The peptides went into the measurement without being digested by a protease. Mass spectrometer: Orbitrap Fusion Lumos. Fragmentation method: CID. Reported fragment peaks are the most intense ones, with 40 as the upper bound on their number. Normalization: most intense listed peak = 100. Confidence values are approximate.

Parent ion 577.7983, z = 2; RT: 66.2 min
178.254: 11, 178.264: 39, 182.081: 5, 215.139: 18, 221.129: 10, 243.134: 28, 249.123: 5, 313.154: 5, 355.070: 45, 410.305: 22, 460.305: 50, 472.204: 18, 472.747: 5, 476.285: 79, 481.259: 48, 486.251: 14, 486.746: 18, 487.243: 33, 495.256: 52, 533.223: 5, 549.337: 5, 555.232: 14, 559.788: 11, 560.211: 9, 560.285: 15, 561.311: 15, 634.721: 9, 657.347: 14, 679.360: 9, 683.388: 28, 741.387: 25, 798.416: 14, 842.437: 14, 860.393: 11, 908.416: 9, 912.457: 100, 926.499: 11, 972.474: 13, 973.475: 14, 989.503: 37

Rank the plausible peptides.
{"LENDIRTFF": 0.99}

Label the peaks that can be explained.
y2 = 313.154 | y5 = 683.388 | y6 = 798.416 | y7 = 912.457 | b2 = 243.134 | b4 = 472.204 | b6 = 741.387 | b7 = 842.437 | b8 = 989.503 | b8²⁺ = 495.256 | b8-NH3 = 972.474 | b8-H2O²⁺ = 486.251 | b8-NH3²⁺ = 486.746 | a2 = 215.139 | int(TF-CO) = 221.129 | int(TF) = 249.123 | b8-NH3 13C = 973.475

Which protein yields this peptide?
Histone acetyltransferase type B catalytic subunit (HAT1, O14929), residues 44 to 52.